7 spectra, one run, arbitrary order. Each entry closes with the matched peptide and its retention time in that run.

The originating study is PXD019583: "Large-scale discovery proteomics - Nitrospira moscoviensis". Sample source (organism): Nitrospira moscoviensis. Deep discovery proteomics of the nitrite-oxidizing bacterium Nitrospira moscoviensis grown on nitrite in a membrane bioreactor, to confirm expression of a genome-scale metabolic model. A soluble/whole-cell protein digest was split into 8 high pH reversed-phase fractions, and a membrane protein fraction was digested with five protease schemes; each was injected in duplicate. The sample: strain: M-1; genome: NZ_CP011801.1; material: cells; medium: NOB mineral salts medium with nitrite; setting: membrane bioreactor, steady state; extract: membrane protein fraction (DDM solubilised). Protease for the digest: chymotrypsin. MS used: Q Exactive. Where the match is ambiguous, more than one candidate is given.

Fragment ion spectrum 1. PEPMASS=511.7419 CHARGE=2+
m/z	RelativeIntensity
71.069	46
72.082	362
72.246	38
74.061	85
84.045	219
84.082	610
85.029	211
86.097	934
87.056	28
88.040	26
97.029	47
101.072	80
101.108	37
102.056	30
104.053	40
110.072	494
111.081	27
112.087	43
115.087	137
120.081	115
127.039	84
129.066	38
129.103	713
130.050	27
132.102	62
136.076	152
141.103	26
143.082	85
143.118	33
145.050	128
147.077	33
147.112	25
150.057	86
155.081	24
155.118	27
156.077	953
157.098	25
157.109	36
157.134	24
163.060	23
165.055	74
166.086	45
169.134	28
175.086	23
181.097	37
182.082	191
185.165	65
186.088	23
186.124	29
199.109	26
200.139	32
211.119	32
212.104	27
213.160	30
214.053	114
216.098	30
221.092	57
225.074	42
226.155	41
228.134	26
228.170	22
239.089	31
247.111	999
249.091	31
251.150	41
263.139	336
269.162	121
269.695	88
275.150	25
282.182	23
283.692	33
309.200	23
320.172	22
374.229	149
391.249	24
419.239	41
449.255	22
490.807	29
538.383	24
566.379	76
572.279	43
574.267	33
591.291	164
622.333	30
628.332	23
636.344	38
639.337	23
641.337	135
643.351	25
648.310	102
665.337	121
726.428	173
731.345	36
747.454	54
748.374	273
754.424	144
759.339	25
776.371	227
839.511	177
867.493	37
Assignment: RYVGDGQPM
Certainty: almost certain
Could also be: none close
Assignments: y1 = 150.06, y2 = 247.11, b2 = 320.17, b3 = 419.24, b5 = 591.29, b6 = 648.31, b7 = 776.37, b5-NH3 = 574.27, b7-NH3 = 759.34, a3 = 391.25, a7 = 748.37, imm. V = 72.08, imm. Q-NH3 = 84.05, imm. D = 88.04, imm. Q = 101.07, imm. M = 104.05, imm. R-NH3 = 112.09, imm. Y = 136.08
RT (min): 11.7

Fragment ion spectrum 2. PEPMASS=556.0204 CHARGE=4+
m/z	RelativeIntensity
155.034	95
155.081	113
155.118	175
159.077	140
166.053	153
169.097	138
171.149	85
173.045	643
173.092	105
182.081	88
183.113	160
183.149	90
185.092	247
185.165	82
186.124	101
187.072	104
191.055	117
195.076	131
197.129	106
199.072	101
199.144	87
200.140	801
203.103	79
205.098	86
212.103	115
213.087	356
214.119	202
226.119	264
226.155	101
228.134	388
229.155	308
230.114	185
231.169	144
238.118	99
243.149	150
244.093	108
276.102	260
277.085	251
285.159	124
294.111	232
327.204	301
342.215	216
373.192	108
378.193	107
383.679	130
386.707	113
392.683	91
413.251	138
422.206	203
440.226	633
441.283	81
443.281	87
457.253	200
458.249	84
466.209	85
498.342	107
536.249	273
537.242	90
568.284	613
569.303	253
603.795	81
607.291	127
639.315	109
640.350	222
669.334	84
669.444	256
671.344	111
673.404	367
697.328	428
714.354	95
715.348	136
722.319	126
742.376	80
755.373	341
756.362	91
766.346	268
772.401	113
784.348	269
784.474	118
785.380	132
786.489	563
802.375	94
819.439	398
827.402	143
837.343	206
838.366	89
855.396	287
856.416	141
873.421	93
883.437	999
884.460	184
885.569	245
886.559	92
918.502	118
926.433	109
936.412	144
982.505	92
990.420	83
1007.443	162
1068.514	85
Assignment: ETARQESAAAAKAVDDANKQM[Oxidation]
Certainty: almost certain
Could also be: none close
Assignments: y1 = 166.05, y2 = 294.11, y3 = 422.21, y4 = 536.25, y5 = 607.29, y6 = 722.32, y7 = 837.34, y8 = 936.41, y9 = 1007.44, y10²⁺ = 568.28, y11²⁺ = 603.80, y12²⁺ = 639.32, b6 = 715.35, b7 = 802.38, b8 = 873.42, y2-CH4SO = 230.11, y2-H2O = 276.10, y2-NH3 = 277.09, y9-NH3 = 990.42, b2-H2O = 213.09, b4-H2O = 440.23, b6-H2O = 697.33, b7-H2O = 784.35, b7-H2O²⁺ = 392.68, b8-H2O = 855.40, b9-H2O = 926.43, b11-H2O = 1068.51, a2 = 203.10, AAA internal = 214.12, AAAA internal = 285.16, AAAK internal = 342.22, TARQ internal = 457.25
RT (min): 15.4

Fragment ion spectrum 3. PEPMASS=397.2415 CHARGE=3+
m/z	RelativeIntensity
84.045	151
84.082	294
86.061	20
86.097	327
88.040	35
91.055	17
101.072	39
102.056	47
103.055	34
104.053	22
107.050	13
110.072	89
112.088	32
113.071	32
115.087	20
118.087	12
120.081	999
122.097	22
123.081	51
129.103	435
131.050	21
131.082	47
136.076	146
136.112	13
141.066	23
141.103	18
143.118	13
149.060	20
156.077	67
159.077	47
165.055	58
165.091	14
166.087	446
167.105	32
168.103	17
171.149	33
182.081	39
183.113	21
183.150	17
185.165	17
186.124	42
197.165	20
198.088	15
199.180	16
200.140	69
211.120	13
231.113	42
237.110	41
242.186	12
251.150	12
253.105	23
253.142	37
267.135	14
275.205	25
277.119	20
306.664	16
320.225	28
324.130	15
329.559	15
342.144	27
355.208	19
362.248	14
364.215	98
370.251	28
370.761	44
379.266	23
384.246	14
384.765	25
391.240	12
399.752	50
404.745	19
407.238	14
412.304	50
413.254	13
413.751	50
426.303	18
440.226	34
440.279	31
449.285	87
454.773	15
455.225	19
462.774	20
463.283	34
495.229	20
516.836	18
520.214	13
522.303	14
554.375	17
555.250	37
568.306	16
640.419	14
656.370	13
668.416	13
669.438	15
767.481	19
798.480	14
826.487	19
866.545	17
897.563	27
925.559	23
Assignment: GTGKQVRVVVF
Certainty: almost certain
Could also be: none close
Assignments: y1 = 166.09, b2 = 159.08, b7²⁺ = 364.22, b8 = 826.49, b8²⁺ = 413.75, b9 = 925.56, b2-H2O = 141.07, b3-H2O = 198.09, b5-NH3 = 455.23, b7-H2O²⁺ = 355.21, b8-H2O²⁺ = 404.75, b9-NH3²⁺ = 454.77, a2 = 131.08, a9 = 897.56, precursor-H2O³⁺ = 391.24, GKQV internal = 413.25, imm. Q-NH3 = 84.05, imm. K-NH3 = 84.08, imm. Q = 101.07, imm. R-NH3 = 112.09, imm. F = 120.08
RT (min): 15.7

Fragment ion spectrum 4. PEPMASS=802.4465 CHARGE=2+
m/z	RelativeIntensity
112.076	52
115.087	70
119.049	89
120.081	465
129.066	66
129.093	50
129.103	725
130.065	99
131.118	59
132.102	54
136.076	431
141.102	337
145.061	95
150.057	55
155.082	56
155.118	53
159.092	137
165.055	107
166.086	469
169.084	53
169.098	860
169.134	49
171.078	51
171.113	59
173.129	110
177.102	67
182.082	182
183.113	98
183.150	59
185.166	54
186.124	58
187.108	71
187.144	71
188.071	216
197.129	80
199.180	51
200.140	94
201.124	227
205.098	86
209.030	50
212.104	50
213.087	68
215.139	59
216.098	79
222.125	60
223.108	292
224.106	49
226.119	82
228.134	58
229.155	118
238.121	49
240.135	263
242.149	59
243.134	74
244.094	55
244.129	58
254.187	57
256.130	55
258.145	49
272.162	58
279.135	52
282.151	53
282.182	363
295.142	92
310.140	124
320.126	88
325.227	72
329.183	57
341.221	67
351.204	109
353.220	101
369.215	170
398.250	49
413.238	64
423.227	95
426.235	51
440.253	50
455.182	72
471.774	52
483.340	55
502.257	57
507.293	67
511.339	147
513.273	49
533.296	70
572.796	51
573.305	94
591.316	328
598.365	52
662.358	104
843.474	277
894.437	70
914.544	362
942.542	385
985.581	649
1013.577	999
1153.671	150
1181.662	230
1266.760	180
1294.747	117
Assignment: ARVAISTSGVAPALSGF
Certainty: almost certain
Could also be: none close
Assignments: y1 = 166.09, y2 = 223.11, y3 = 310.14, y4 = 423.23, y6 = 591.32, y7 = 662.36, b4 = 398.25, b5 = 511.34, b6 = 598.37, b9 = 843.47, b10 = 942.54, b10²⁺ = 471.77, b11 = 1013.58, b11²⁺ = 507.29, b13 = 1181.66, b14 = 1294.75, y2-H2O = 205.10, y6-H2O = 573.31, b9-H2O²⁺ = 413.24, a5 = 483.34, a10 = 914.54, a11 = 985.58, a13 = 1153.67, a14 = 1266.76, SGV-H2O internal = 226.12, GVA internal = 228.13, APA internal = 240.14, SGV internal = 244.13, LSG internal = 258.15, AIS internal = 272.16, PAL internal = 282.18, ALSG internal = 329.18, APAL internal = 353.22, PALS internal = 369.22, PALSG internal = 426.24, imm. F = 120.08
RT (min): 29.4

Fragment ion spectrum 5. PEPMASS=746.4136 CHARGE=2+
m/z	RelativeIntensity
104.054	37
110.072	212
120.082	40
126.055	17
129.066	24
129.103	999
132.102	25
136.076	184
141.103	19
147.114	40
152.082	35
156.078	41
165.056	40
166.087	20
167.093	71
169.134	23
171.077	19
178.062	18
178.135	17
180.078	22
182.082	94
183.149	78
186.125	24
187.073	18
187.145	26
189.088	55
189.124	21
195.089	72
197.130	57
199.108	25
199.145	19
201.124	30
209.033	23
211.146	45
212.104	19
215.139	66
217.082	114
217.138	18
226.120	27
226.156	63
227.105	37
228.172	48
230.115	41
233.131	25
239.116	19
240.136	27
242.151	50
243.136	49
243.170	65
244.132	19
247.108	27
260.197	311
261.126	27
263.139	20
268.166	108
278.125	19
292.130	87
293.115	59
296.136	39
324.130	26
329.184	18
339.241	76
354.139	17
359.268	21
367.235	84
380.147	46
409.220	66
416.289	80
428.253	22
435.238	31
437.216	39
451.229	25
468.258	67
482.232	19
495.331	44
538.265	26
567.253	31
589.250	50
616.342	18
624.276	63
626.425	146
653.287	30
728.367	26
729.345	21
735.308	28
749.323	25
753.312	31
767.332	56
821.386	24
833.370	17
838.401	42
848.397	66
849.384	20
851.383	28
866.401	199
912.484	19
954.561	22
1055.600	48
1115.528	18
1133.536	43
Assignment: IEGHTDNVPIGVKL
Certainty: almost certain
Could also be: none close
Assignments: y1 = 132.10, y2 = 260.20, y3 = 359.27, y4 = 416.29, y6 = 626.43, y9 = 954.56, y10 = 1055.60, b2 = 243.14, b4 = 437.22, b5 = 538.27, b6 = 653.29, b7 = 767.33, b8 = 866.40, b9²⁺ = 482.23, y2-NH3 = 243.17, y12-H2O²⁺ = 616.34, b7-H2O = 749.32, b8-H2O = 848.40, b8-NH3 = 849.38, a2 = 215.14, a4 = 409.22, PIG internal = 268.17, GHT-H2O internal = 278.13, GHT internal = 296.14, EGH internal = 324.13, HTD internal = 354.14, VPIG internal = 367.24, PIGVK internal = 495.33, imm. H = 110.07
RT (min): 20.5

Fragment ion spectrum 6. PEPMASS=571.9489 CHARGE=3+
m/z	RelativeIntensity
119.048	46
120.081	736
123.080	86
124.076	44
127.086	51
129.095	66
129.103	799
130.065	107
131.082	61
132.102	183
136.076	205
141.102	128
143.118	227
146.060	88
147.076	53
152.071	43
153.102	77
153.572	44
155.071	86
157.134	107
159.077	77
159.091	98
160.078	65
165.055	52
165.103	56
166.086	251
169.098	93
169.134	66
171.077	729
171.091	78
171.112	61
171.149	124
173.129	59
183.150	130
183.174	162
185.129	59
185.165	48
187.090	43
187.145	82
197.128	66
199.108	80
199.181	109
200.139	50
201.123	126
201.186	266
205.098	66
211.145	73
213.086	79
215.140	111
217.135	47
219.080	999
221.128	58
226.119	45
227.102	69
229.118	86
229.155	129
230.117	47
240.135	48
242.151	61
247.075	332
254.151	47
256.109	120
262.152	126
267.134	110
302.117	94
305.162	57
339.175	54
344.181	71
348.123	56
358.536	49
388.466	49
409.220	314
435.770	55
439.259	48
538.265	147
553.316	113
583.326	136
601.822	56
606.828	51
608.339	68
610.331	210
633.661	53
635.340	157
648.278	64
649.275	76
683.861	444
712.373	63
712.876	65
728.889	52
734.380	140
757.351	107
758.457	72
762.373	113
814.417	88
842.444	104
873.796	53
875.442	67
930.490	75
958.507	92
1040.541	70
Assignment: DMTPALRDYIESRF
Certainty: almost certain
Could also be: none close
Assignments: y1 = 166.09, y3 = 409.22, y4 = 538.27, y6 = 814.42, y10²⁺ = 635.34, y11²⁺ = 683.86, y12²⁺ = 734.38, b2 = 247.08, b3 = 348.12, y2-NH3 = 305.16, a2 = 219.08, imm. F = 120.08, imm. Y = 136.08
RT (min): 34.3

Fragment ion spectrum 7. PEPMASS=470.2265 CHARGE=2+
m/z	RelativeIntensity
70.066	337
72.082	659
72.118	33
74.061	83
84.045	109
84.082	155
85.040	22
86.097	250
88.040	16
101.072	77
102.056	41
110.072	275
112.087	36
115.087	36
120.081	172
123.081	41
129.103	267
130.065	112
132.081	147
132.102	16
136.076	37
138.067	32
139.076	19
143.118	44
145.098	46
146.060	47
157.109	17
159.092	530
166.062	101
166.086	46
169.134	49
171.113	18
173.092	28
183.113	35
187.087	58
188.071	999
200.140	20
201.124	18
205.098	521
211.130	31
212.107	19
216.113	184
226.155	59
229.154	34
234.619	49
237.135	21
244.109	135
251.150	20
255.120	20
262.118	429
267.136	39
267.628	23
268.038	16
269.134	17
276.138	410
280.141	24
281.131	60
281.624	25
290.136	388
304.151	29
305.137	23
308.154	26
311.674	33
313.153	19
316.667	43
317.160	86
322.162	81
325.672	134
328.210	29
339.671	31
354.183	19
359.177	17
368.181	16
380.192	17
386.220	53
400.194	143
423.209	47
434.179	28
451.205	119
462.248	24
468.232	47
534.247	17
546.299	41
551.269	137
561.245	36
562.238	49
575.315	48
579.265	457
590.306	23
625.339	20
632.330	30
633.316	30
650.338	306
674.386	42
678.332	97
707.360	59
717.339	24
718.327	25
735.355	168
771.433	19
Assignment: [Formyl]-HREQVGW
Certainty: highly likely
Could also be: none close
Assignments: y1 = 205.10, y2 = 262.12, b1 = 166.06, b2 = 322.16, b3 = 451.21, b4 = 579.27, b4²⁺ = 290.14, b5 = 678.33, b5²⁺ = 339.67, b6 = 735.36, b6²⁺ = 368.18, y1-H2O = 187.09, y2-H2O = 244.11, b2-H2O = 304.15, b2-NH3 = 305.14, b3-NH3 = 434.18, b4-NH3 = 562.24, b4-H2O²⁺ = 281.13, b4-NH3²⁺ = 281.62, b6-H2O = 717.34, b6-NH3 = 718.33, b6-H2O²⁺ = 359.18, a1 = 138.07, a3 = 423.21, a4 = 551.27, a5 = 650.34, a6 = 707.36, imm. V = 72.08, imm. E-H2O = 84.05, imm. Q = 101.07, imm. E = 102.06, imm. H = 110.07, imm. R-NH3 = 112.09, imm. W = 159.09
RT (min): 14.3